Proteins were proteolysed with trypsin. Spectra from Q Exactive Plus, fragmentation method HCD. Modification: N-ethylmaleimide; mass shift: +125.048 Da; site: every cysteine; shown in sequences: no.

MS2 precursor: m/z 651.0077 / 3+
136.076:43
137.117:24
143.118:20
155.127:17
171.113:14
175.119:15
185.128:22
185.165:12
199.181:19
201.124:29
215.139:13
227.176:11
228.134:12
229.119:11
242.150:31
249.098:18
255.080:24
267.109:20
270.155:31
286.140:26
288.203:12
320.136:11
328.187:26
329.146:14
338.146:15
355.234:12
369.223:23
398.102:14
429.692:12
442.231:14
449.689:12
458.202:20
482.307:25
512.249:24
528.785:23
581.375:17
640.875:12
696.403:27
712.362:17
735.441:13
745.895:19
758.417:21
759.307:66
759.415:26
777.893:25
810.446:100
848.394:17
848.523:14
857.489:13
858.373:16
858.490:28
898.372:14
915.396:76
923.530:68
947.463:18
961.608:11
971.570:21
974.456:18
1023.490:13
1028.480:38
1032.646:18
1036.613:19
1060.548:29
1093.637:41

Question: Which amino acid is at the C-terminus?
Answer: Lysine, written K.

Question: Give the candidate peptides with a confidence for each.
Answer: EGHSYANVGLLNDVLVDK(+8) [0.95]

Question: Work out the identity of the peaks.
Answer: {"y1": 155.127, "y2": 270.155, "y3": 369.223, "y4": 482.307, "y5": 581.375, "y6": 696.403, "y7": 810.446, "y8": 923.530, "y9": 1036.613, "y10": 1093.637, "b7": 759.307, "b8": 858.373, "b8 2+": 429.692, "b9": 915.396, "b9 2+": 458.202, "b10": 1028.480, "y1-H2O": 137.117, "b9-NH3": 898.372, "b9-NH3 2+": 449.689, "int. GL-CO": 143.118, "int. GL": 171.113, "int. LL-CO": 199.181, "int. LL": 227.176, "int. LN": 228.134, "int. DVL": 328.187, "int. NDV": 329.146, "int. LNDV": 442.231, "immonium Y": 136.076}

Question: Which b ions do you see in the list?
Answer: b7, b8, b9 and b10.